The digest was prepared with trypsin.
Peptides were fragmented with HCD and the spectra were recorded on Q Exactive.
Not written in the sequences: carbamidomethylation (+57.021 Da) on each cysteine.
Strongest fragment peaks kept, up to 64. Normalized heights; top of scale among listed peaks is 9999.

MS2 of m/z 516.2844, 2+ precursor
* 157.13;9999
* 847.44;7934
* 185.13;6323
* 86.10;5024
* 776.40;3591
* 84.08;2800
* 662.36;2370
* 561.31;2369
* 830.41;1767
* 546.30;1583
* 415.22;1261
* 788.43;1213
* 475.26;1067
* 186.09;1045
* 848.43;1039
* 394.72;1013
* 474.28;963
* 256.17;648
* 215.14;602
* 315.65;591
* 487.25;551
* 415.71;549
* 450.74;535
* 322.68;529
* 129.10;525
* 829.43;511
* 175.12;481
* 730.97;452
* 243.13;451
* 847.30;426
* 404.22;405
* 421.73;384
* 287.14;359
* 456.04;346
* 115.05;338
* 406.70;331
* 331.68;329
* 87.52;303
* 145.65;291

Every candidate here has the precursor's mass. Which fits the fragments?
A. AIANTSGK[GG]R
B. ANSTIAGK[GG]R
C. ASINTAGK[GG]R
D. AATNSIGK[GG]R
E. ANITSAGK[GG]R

It's A: AIANTSGK[GG]R. b and y ions matched in the spectrum: 9 for A, 4 for B, 3 for C, 4 for D and 4 for E.

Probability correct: 99%
Assigned peaks:
- 86.10: Imm-L/I
- 157.13: a2
- 175.12: y1
- 185.13: b2
- 186.09: int AN
- 256.17: b3
- 287.14: int ANT
- 322.68: y5-H2O^2
- 331.68: y5^2
- 415.22: y7-H2O^2
- 415.71: y7-NH3^2
- 474.28: y3
- 561.31: y4
- 662.36: y5
- 776.40: y6
- 829.43: y7-H2O
- 830.41: y7-NH3
- 847.44: y7